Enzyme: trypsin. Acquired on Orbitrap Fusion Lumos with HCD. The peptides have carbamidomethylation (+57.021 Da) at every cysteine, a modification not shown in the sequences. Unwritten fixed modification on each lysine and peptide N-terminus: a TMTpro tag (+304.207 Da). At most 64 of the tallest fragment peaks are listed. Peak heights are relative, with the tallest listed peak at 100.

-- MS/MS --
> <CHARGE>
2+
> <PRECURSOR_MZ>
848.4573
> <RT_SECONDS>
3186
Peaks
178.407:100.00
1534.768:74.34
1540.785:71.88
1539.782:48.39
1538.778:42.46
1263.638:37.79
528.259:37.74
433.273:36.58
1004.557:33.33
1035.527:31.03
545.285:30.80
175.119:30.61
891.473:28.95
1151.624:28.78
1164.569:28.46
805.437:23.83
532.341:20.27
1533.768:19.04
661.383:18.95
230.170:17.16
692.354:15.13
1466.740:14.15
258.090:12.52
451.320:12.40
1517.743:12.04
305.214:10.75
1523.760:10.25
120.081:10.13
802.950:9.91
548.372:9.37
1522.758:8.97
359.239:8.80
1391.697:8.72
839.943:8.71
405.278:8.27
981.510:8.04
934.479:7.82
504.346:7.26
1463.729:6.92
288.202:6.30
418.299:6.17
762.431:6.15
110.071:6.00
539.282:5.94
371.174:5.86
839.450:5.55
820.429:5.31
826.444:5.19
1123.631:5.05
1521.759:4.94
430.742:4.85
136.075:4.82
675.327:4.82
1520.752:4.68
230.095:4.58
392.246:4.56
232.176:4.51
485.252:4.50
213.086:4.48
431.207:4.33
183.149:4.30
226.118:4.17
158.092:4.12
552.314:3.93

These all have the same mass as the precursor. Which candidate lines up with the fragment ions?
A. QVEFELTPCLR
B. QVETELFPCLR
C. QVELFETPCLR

Select B (QVETELFPCLR). Matched b and y ions by option: 10 for A, 16 for B and 10 for C.

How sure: 99%
Labelled peaks:
120.081 imm(F)
158.092 y1-17
175.119 y1
230.095 int. PC-28
258.090 int. PC
288.202 y2
305.214 tag ion
371.174 int. PCL
405.278 a1
431.207 y3-17
433.273 b1
504.346 a2
528.259 y4-17
532.341 b2
545.285 y4
661.383 b3
675.327 y5-17
692.354 y5
762.431 b4
805.437 y6
839.450 precursor-18^2+
839.943 precursor-17^2+
891.473 b5
934.479 y7
1004.557 b6
1035.527 y8
1123.631 a7
1151.624 b7
1164.569 y9
1263.638 y10